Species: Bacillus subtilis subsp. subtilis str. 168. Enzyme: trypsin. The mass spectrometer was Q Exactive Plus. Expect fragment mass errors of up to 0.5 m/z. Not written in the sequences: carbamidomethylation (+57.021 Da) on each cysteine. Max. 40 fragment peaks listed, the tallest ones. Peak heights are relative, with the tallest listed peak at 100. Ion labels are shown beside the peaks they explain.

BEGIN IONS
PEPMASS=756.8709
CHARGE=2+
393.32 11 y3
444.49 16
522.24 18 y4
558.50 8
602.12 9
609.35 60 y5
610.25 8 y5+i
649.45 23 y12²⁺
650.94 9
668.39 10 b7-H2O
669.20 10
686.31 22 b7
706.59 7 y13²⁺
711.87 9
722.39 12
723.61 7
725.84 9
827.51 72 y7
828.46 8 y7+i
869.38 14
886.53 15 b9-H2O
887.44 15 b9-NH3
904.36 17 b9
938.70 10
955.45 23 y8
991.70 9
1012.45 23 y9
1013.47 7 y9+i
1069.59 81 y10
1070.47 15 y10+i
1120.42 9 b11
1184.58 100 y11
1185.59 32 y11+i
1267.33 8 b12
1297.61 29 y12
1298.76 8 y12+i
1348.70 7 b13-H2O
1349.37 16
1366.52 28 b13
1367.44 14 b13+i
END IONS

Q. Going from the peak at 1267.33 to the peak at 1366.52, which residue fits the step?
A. The difference is 99.19, which corresponds to valine (V), residue mass 99.07.

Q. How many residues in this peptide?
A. 14 amino acid residues.

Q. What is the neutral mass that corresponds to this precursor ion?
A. 1511.727 Da, which is the difference m/z − 1.00728 multiplied by 2.

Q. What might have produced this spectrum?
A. TNIDGGQAFSEFVK - 99%

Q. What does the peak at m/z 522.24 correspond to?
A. The signal at m/z 522.24 is annotated y4: the last 4 residues (EFVK), charge 1+.